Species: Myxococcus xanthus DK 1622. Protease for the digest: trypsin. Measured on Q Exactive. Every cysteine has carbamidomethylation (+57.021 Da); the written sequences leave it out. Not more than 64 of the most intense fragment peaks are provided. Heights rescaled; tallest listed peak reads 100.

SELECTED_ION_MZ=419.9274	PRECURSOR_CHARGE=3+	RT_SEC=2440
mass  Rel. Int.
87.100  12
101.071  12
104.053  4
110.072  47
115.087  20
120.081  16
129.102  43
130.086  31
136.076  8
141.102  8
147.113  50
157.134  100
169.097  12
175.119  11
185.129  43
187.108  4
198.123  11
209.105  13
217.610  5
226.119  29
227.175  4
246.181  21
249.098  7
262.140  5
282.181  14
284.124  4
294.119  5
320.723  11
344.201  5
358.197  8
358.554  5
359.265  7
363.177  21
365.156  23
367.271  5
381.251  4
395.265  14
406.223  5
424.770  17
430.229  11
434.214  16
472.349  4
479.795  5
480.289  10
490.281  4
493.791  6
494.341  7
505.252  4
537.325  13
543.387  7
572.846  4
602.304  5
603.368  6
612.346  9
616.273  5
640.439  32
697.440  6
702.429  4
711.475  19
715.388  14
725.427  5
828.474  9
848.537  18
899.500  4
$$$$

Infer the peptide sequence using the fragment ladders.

At charge 3+, a precursor m/z of 419.9274 gives a neutral mass of 1256.760 Da.

y-ion series, C-terminus onward, starting at 19.018 (water plus a proton):
y1 147.113: +128.095 = K
y2 246.181: +99.068 = V
y3 359.265: +113.084 = L/I
y4 472.349: +113.084 = L/I
y5 543.387: +71.038 = A
y6 640.439: +97.052 = P
y7 711.475: +71.036 = A
y8 848.537: +137.062 = H
MH+ - last y ion: 409.23 = a gap, left open

From the N-terminus, the b series, with one proton (1.007) as its origin:
b2 185.129: +184.122 = a gap that fits A + L/I (order open)
b3 282.181: +97.052 = P
b ion 715.388: +433.207 = a gap, left open

Across the two ladders, b 282.181 to the complement of y 848.537: 128.06 = Q

Together the steps give (184.122 Da)PQHAPALLVK, with each open stretch written as its mass. Any L could be I.

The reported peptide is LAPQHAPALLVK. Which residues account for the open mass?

184.122 Da is LA, whose residues add up to 184.121.
Its calculated mass is 1256.760 Da, and the precursor gives 1256.760.

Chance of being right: 99%
Peak assignments: 157.13 a2 | 147.11 y1 | 110.07 H immonium | 185.13 b2 | 129.10 y1-H2O | 640.44 y6 | 130.09 y1-NH3 | 226.12 int(PQ) | 246.18 y2 | 363.18 int(PQH) | 711.48 y7 | 848.54 y8 | 424.77 y8^2 | 434.21 int(APQH) | 395.27 int(PALL) | 282.18 b3 | 715.39 b7 | 209.11 int(HA) | 537.33 y10^2 | 101.07 Q immonium | 169.10 int(AP) | 320.72 y6^2 | 198.12 int(PQ-CO) | 480.29 y9-NH3^2 | 141.10 int(AP-CO) | 358.20 b7^2 | 359.27 y3 | 543.39 y5 | 602.30 int(PQHAPA) | 358.55 y10^3 | 472.35 y4 | 572.85 y11^2 | 227.18 int(LL)